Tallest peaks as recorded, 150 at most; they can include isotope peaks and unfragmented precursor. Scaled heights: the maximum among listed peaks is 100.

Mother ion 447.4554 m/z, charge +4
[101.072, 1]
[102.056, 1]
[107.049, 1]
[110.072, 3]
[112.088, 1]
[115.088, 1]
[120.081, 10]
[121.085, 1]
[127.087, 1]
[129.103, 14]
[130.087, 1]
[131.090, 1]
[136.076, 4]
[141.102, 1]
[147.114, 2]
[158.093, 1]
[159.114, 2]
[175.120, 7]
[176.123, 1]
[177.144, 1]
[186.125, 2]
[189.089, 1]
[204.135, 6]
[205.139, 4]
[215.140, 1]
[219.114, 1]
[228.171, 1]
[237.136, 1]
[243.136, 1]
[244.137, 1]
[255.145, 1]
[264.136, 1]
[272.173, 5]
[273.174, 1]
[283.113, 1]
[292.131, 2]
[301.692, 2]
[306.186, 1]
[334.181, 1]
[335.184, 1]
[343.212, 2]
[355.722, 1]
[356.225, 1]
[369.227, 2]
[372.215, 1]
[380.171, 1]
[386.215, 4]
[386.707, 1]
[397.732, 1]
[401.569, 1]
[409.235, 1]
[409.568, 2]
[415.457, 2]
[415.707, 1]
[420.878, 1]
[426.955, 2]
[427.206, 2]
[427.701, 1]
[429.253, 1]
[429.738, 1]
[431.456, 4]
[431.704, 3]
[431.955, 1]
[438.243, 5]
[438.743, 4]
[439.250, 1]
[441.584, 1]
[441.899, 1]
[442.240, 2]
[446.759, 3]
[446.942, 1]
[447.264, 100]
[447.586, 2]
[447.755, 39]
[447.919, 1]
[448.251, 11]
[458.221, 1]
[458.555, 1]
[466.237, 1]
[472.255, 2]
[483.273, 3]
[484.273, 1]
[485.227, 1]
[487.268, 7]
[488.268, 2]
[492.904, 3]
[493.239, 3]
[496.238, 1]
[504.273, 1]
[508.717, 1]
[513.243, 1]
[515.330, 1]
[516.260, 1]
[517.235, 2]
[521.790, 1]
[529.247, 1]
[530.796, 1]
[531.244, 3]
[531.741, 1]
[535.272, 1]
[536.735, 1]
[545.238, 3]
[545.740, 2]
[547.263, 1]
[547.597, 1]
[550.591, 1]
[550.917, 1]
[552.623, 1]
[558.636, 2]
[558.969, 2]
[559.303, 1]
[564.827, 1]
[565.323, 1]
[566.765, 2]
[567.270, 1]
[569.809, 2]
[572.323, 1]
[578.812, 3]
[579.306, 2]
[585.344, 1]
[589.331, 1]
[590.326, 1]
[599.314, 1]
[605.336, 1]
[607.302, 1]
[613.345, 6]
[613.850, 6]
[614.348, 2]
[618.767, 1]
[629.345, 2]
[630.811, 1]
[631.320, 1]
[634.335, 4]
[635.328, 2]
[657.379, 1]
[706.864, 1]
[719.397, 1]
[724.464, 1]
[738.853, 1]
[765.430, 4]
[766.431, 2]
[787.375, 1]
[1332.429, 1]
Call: M(ox)YSEKVM(ox)DHFTNPR (99%)
Formula: C76H115N21O25S2
Calculated monoisotopic mass: 1785.7814 Da
Share of listed intensity explained: 19%
Backbone bonds with an ion: 11 of 13
Neutral mass: 1785.792 Da
Assignments: 175.120 -> y1, 272.173 -> y2, 386.215 -> y3, 487.268 -> y4, 244.137 -> y4 2+, 634.335 -> y5, 517.235 -> y8 2+, 566.765 -> y9 2+, 630.811 -> y10 2+, 420.878 -> y10 3+, 738.853 -> y12 2+, 492.904 -> y12 3+, 547.263 -> y13 3+, 508.717 -> b8 2+, 158.093 -> y1-NH3, 255.145 -> y2-NH3, 283.113 -> a2, 431.456 -> precursor-CH4SO 4+, 102.056 -> imm(E), 110.072 -> imm(H), 112.088 -> imm(R-NH3), 120.081 -> imm(F), 136.076 -> imm(Y), 121.085 -> imm(F) isotope, 176.123 -> y1 isotope, 273.174 -> y2 isotope, 431.704 -> precursor-CH4SO 4+ isotope, 431.955 -> precursor-CH4SO 4+ 2nd isotope, 488.268 -> y4 isotope, 493.239 -> y12 3+ isotope, 547.597 -> y13 3+ isotope, 567.270 -> y9 2+ isotope

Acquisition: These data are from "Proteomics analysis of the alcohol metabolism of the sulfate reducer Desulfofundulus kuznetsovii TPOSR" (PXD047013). The sample originates from Desulfofundulus sp. TPOSR. Sample conditions: strain: TPOSR (DSM 110707); genome: GCF_011393055.1; material: cells; treatment: lactate (20 mM) as electron donor; time: mid-exponential phase. The protease here was trypsin. The instrument in this experiment was Orbitrap Exploris 480; ions were fragmented by HCD.